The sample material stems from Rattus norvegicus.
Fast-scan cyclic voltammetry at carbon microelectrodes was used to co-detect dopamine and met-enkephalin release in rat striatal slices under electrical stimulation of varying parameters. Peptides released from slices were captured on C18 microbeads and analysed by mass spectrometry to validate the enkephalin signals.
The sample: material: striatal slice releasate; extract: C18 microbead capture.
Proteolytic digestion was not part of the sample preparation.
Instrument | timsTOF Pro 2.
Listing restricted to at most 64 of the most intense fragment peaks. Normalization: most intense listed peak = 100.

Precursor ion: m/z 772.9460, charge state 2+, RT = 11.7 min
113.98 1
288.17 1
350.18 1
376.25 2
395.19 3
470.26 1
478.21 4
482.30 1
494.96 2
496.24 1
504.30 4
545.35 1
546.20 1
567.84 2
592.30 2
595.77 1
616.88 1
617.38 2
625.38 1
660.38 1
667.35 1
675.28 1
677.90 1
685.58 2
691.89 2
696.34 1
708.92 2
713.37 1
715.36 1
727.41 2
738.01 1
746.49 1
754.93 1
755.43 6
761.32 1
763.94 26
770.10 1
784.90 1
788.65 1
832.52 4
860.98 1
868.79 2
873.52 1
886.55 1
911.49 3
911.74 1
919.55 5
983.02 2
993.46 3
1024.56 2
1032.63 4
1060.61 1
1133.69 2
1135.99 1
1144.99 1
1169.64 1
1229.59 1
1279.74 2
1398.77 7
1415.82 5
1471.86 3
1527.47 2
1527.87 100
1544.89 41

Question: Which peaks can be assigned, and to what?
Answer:
376.25: y3 +KTK
504.30: y4 +Q
617.38: y5 +I
832.52: y7 +SK
919.55: y8 +S
1032.63: y9 +I
1133.69: y10 +T
616.88: y11²⁺ +V
660.38: y12²⁺ +S
708.92: y13²⁺ +P
713.37: b7
1169.64: b11
1398.77: b13 +KT
395.19: b4-NH3
496.24: b5-NH3
696.34: b7-NH3
911.49: b9-NH3
1024.56: b10-NH3
1279.74: b12-H2O
763.94: parent-H2O²⁺
1544.89: parent

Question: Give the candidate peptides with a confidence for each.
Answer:
1. QPSVTISSKIQKTK (99%)

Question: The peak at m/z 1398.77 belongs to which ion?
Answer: The identity of the m/z 1398.77 peak is b13: the first 13 residues (QPSVTISSKIQKT), charge 1+.

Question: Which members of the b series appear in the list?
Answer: b7, b11 and b13.

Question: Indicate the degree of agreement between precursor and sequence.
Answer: Theoretical m/z 772.9540; mass error -10.3 ppm.